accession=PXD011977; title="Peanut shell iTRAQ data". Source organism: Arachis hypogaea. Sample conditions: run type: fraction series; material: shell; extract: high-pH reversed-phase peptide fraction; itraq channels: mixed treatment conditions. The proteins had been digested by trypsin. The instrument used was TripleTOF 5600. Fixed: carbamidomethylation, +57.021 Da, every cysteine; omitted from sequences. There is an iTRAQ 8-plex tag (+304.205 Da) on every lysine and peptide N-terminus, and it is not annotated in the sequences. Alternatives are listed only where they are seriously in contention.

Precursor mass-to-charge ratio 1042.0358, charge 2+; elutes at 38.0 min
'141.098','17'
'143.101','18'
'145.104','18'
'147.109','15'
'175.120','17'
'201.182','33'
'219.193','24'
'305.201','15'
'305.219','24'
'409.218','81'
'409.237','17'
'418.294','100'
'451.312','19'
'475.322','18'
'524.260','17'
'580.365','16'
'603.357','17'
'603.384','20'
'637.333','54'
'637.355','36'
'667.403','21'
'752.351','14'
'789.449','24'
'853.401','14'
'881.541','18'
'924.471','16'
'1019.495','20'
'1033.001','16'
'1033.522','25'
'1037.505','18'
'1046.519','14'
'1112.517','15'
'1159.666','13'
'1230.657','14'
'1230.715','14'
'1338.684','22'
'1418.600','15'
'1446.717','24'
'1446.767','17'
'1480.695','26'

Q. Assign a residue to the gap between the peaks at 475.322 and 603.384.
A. Gap of 128.062 observed, consistent with residue mass 128.059 for glutamine (Q).

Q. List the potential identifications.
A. LGQGEQELATDLDFSR
Assignment confidence: very high, 99%
Runners-up: none in contention

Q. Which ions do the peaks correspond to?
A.
418.29: b1
409.22: y3
637.33: y5
1480.70: y13
1033.52: p-NH3(2+)
1446.72: b11
789.45: b5
603.38: b3
475.32: b2
175.12: y1
752.35: y6
853.40: y7
1230.66: b9

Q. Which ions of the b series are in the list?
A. b1, b2, b3, b5, b9 and b11.

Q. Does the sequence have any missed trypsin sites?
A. None.

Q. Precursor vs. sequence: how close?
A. Theory gives m/z 1042.0341; the error is then +1.6 ppm.

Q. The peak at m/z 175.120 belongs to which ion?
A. The ion at m/z 175.120 is y1, corresponding to the last residue (R), charge 1+.